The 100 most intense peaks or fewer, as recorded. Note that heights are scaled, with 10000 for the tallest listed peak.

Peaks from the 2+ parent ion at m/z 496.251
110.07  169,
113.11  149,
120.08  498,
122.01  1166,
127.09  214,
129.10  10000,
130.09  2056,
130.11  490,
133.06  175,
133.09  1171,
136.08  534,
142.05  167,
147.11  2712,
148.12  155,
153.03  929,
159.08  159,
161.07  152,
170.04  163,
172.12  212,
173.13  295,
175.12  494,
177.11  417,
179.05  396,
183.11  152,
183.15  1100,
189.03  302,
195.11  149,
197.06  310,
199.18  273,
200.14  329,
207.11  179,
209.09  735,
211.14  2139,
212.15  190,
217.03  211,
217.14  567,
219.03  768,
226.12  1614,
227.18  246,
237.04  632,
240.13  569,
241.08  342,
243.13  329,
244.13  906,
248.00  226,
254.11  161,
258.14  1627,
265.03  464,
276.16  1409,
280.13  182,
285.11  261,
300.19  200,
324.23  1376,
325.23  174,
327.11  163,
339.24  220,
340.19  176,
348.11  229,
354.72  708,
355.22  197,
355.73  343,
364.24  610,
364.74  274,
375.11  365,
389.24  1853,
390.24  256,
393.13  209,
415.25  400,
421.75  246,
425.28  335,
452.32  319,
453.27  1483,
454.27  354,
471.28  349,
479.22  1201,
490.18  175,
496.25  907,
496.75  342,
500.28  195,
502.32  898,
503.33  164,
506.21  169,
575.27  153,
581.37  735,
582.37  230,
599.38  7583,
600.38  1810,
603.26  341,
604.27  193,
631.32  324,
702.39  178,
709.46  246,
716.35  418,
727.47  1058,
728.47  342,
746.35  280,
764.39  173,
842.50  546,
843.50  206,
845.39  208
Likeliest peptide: C(+45.99)DKPLLEK
Probability correct: 99%
Mods: methylthio (MMTS) blocking on C1
Chemical formula: C42H74N10O13S2
Intensity explained: 73%
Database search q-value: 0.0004
Precursor neutral mass: 990.487 Da
Specificity: one end was not made by the enzyme
Order taken from the database: none
Annotated peaks: a1 at 122.01 | y1-H2O at 129.10 | y1-NH3 at 130.09 | y1-H2O iso1 at 130.11 | y1 at 147.11 | y1 iso1 at 148.12 | int PL-CO at 183.15 | int LL-CO at 199.18 | int PL at 211.14 | int PL iso1 at 212.15 | int LL at 227.18 | a2 at 237.04 | int LE at 243.13 | int DK at 244.13 | y2-H2O at 258.14 | b2 at 265.03 | y2 at 276.16 | y5(2+) at 300.19 | int PLL at 324.23 | int PLL iso1 at 325.23 | int KPL at 339.24 | y6-NH3(2+) at 355.73 | y6(2+) at 364.24 | y6(2+) iso1 at 364.74 | b3-H2O at 375.11 | y3 at 389.24 | y3 iso1 at 390.24 | b3 at 393.13 | y7(2+) at 421.75 | int KPLL at 452.32 | int PLLE at 453.27 | int PLLE iso1 at 454.27 | b4 at 490.18 | parent(2+) at 496.25 | parent(2+) iso1 at 496.75 | y4 at 502.32 | y4 iso1 at 503.33 | a5 at 575.27 | y5-H2O at 581.37 | y5-H2O iso1 at 582.37 | y5 at 599.38 | y5 iso1 at 600.38 | b5 at 603.26 | b5 iso1 at 604.27 | y6-H2O at 709.46 | b6 at 716.35 | y6 at 727.47 | y6 iso1 at 728.47 | y7 at 842.50 | y7 iso1 at 843.50 | b7 at 845.39

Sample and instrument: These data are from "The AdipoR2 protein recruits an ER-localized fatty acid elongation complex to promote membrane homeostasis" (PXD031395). The study covers Caenorhabditis elegans and Homo sapiens. Sample conditions: strain: HEK293; material: cells; extract: anti-HA immunoprecipitate; method: Q Exactive HF, HCD. Digestion: trypsin. Note that fragmentation was by HCD.